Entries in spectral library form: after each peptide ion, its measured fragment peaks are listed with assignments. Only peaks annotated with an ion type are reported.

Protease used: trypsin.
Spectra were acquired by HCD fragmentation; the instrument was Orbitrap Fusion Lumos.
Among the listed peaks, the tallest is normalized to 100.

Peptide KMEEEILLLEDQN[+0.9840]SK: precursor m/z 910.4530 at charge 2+
129.102 : 68.1 [y(1)-H2O]
130.086 : 9.3 [y(1)-NH3]
199.180 : 7.1 [int IL-CO]
216.134 : 10.5 [y(2)-H2O]
227.176 : 10.6 [int IL]
234.144 : 100.0 [y(2)]
243.134 : 7.0 [int EI]
259.092 : 9.2 [int EE]
260.143 : 7.7 [b(2)]
261.090 : 8.8 [int ME]
349.171 : 30.5 [y(3)]
356.216 : 7.1 [int EIL]
371.173 : 12.2 [b(3)-H2O]
388.134 : 13.1 [int EEE]
389.189 : 10.6 [b(3)]
390.133 : 6.8 [int MEE]
459.219 : 16.1 [y(4)-H2O]
460.204 : 24.3 [y(4)-NH3]
469.303 : 6.8 [int EILL]
477.232 : 22.2 [y(4)]
485.258 : 7.1 [b(8)-NH3++]
488.162 : 5.8 [int EDQN[+0.9840]]
500.217 : 8.5 [b(4)-H2O]
501.221 : 11.6 [int EEEI]
592.257 : 25.3 [y(5)]
629.262 : 8.4 [b(5)-H2O]
647.268 : 22.1 [b(5)]
703.293 : 7.6 [y(6)-H2O]
707.354 : 6.1 [y(12)-H2O++]
721.299 : 23.2 [y(6)]
732.363 : 12.2 [a(6)]
742.341 : 9.6 [b(6)-H2O]
760.353 : 31.7 [b(6)]
834.382 : 31.7 [y(7)]
845.448 : 10.5 [a(7)]
855.429 : 6.1 [b(7)-H2O]
873.440 : 31.2 [b(7)]
947.465 : 27.1 [y(8)]
986.523 : 30.2 [b(8)]
1042.550 : 5.9 [y(9)-H2O]
1060.551 : 33.3 [y(9)]
1099.603 : 17.1 [b(9)]
1173.638 : 12.1 [y(10)]
1228.644 : 5.8 [b(10)]
1302.670 : 7.3 [y(11)]
1343.669 : 5.8 [b(11)]
1560.773 : 12.3 [y(13)]
1586.753 : 7.8 [b(13)]
ID confidence: confident, 99%